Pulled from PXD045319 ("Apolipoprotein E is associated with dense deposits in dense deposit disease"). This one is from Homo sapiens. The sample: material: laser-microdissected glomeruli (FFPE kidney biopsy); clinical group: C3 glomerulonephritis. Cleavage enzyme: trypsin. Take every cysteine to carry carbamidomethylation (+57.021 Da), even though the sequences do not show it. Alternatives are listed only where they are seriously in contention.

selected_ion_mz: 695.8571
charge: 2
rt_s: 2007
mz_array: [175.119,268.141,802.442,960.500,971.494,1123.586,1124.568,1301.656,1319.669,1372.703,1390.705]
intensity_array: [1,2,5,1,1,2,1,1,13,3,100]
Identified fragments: 802.442 (y_8), 960.500 (y_10 +SA), 1123.586 (y_11 +Y), 268.141 (b_2 +[Gln->pyro-Glu]-QR), 971.494 (b_9), 1301.656 (b_12 +SSR), 1390.705 (precursor)
Peptide: [Gln->pyro-Glu]-QRYSAPATLSSRA
Chance of being right: 0.90
Modified residues: cyclisation to pyroglutamate on the N-terminus; Elemental formula: C59H95N19O20; Mass error: -0.3 ppm; Explained intensity: 86%; Bond coverage: 5 of 12; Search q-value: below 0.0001; Protein's organism: Homo sapiens